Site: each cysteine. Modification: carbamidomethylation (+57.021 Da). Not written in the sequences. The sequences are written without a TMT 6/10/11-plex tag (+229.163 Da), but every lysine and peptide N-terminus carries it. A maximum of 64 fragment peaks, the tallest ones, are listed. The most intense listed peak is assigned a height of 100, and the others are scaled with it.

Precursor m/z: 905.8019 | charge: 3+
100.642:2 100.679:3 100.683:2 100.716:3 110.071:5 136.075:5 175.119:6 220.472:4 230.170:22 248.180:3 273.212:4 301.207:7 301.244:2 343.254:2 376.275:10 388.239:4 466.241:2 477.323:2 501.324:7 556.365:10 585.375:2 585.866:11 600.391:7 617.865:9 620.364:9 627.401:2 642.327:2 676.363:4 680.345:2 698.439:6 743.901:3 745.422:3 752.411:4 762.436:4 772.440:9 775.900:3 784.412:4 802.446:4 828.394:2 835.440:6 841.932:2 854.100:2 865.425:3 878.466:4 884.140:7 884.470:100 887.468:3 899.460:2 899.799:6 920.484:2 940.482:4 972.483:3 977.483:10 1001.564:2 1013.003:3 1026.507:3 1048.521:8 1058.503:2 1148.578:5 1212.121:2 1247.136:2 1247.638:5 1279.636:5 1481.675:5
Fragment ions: 376.275: y1 | 620.364: y3 | 762.436: y5 | 617.865: y7++ | 784.412: y9++ | 841.932: y10++ | 972.483: y12++ | 1058.503: y14++ | 301.207: b1 | 388.239: b2 | 501.324: b3 | 600.391: b4 | 772.440: b6 | 1148.578: b9 | 1481.675: b11 | 977.483: b13++ | 1013.003: b14++ | 1048.521: b15++ | 556.365: y3-CH4SO | 627.401: y4-CH4SO | 698.439: y5-CH4SO | 585.866: y7-CH4SO++ | 752.411: y9-CH4SO++ | 775.900: y9-NH3++ | 940.482: y12-CH4SO++ | 1026.507: y14-CH4SO++ | 273.212: a1 | 884.470: p-CH4SO+++ | 899.799: p-H2O+++ | 230.170: cleaved tag
Plausible peptides:
1. ASLVGDFNDW(diox)DKDAAPM(ox)K - 85%
Modifications: dioxidation on W10 and oxidation on M17; Chemical formula: C111[13C]12H190N25[15N]3O38S; Monoisotopic mass: 2714.3830 Da; Precursor mass error: +0.3 ppm; Explained intensity: 73%; Organism: Oceanidesulfovibrio marinus; Residues whose order the peaks leave open: G5-D6, F7-N8, W10-D11, K12-D13, P16-M17

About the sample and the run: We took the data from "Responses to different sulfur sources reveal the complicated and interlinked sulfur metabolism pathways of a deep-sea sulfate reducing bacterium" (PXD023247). Organism: Oceanidesulfovibrio marinus. The sample: run type: fraction series; strain: CS1; material: cells. Proteins were cut into peptides with trypsin. Spectra were acquired by HCD fragmentation; the instrument was Q Exactive Plus.